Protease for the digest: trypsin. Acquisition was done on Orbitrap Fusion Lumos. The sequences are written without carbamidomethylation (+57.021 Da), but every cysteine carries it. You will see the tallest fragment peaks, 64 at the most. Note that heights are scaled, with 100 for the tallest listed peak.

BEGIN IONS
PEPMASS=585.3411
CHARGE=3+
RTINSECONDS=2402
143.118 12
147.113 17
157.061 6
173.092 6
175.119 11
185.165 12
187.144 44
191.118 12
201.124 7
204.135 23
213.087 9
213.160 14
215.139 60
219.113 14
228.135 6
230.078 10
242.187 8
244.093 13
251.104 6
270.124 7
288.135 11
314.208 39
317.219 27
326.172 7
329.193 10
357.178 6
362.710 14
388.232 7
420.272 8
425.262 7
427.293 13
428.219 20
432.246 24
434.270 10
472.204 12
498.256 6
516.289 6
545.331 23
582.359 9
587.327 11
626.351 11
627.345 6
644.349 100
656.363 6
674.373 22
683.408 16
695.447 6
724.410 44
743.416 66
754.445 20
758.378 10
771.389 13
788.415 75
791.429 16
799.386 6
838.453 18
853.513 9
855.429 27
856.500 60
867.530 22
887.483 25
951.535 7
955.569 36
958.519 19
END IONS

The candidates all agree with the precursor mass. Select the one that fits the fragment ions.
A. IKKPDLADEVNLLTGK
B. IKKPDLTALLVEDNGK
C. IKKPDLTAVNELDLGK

C, IKKPDLTAVNELDLGK.

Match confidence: high
Labelled peaks: 644.349 [y12²⁺], 788.415 [y7], 317.219 [y3], 887.483 [y8], 432.246 [y4], 204.135 [y2], 545.331 [y5], 867.530 [b8], 674.373 [y6], 958.519 [y9], 147.113 [y1], 771.389 [y7-NH3], 472.204 [int(NELD)], 434.270 [b8²⁺], 582.359 [b5], 242.187 [b2], 425.262 [b8-H2O²⁺], 326.172 [int(PDL)], 498.256 [int(PDLTA)], 357.178 [int(NEL)], 656.363 [y6-H2O], 695.447 [b6]
Further peaks fit a co-eluting peptide: TLVLVGAQGVGR (2+, m/z 585.35): 175.119 [y1], 215.139 [b2], 314.208 [b3], 388.232 [y4], 427.293 [b4], 516.289 [y5], 587.327 [y6], 743.416 [y8], 856.500 [y9], 955.569 [y10]